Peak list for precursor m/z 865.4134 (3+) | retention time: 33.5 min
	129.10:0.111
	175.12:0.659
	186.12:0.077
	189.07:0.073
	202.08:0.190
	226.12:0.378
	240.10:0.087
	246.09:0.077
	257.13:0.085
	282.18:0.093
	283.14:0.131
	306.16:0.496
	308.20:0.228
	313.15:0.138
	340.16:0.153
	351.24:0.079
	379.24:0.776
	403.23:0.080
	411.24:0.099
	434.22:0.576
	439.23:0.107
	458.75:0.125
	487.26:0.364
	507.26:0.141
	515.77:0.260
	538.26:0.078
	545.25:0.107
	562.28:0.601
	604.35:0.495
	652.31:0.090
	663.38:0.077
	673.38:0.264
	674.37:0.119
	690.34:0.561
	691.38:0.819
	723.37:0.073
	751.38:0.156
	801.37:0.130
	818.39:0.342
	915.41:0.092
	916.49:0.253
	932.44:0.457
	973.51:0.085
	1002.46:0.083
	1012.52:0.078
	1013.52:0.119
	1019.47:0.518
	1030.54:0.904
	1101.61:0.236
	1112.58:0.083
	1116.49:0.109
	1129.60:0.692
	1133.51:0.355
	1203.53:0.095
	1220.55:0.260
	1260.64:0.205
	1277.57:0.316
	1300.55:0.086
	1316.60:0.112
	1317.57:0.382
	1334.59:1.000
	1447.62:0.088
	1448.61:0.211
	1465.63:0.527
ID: PPLAPQSPQGGVMGGSNSNQQQQMR
Confidence: 99%
Could also be: none in contention
Mods: none
Elemental formula: C105H172N36O37S2
Calculated monoisotopic mass: 2593.2126 Da
Explained intensity: 86%
Cleavages seen: 20 of 24
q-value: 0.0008
Peptide ends: one end was not made by the enzyme
Stretches of unproven order: P1-L3, P5-Q6, P8-Q9
Matched peaks:
	129.10:0.111 <unassigned>
	175.12:0.659 <y(1)>
	186.12:0.077 <unassigned>
	189.07:0.073 <int. MG>
	202.08:0.190 <int. SN>
	226.12:0.378 <int. PQ>
	240.10:0.087 <unassigned>
	246.09:0.077 <int. MGG>
	257.13:0.085 <int. QQ>
	282.18:0.093 <int. PLA>
	283.14:0.131 <int. PQG>
	306.16:0.496 <y(2)>
	308.20:0.228 <b(3)>
	313.15:0.138 <int. PQS>
	340.16:0.153 <int. PQGG>
	351.24:0.079 <a(4)>
	379.24:0.776 <b(4)>
	403.23:0.080 <unassigned>
	411.24:0.099 <unassigned>
	434.22:0.576 <y(3)>
	439.23:0.107 <int. PQGGV>
	458.75:0.125 <unassigned>
	487.26:0.364 <unassigned>
	507.26:0.141 <unassigned>
	515.77:0.260 <unassigned>
	538.26:0.078 <int. PQSPQ>
	545.25:0.107 <y(4)-NH3>
	562.28:0.601 <y(4)>
	604.35:0.495 <b(6)>
	652.31:0.090 <unassigned>
	663.38:0.077 <a(7)>
	673.38:0.264 <unassigned>
	674.37:0.119 <unassigned>
	690.34:0.561 <y(5)>
	691.38:0.819 <b(7)>
	723.37:0.073 <unassigned>
	751.38:0.156 <unassigned>
	801.37:0.130 <y(6)-NH3>
	818.39:0.342 <y(6)>
	915.41:0.092 <y(7)-NH3>
	916.49:0.253 <b(9)>
	932.44:0.457 <y(7)>
	973.51:0.085 <b(10)>
	1002.46:0.083 <unassigned>
	1012.52:0.078 <b(11)-H2O>
	1013.52:0.119 <b(11)-NH3>
	1019.47:0.518 <y(8)>
	1030.54:0.904 <b(11)>
	1101.61:0.236 <a(12)>
	1112.58:0.083 <b(12)-NH3>
	1116.49:0.109 <y(9)-NH3>
	1129.60:0.692 <b(12)>
	1133.51:0.355 <y(9)>
	1203.53:0.095 <y(10)-NH3>
	1220.55:0.260 <y(10)>
	1260.64:0.205 <b(13)>
	1277.57:0.316 <y(11)>
	1300.55:0.086 <unassigned>
	1316.60:0.112 <unassigned>
	1317.57:0.382 <y(12)-NH3>
	1334.59:1.000 <y(12)>
	1447.62:0.088 <y(13)-H2O>
	1448.61:0.211 <y(13)-NH3>
	1465.63:0.527 <y(13)>

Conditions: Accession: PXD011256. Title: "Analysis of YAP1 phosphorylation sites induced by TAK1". The sample comes from Homo sapiens. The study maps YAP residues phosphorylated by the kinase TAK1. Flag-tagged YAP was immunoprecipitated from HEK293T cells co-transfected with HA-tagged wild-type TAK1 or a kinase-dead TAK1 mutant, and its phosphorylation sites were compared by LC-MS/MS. Experimental condition: strain: HEK293T; material: cells; genotype: Flag-YAP with HA-TAK1 overexpression; extract: anti-Flag immunoprecipitate (YAP). Protease used: trypsin. Note that the data were acquired on LTQ Orbitrap Elite with HCD fragmentation.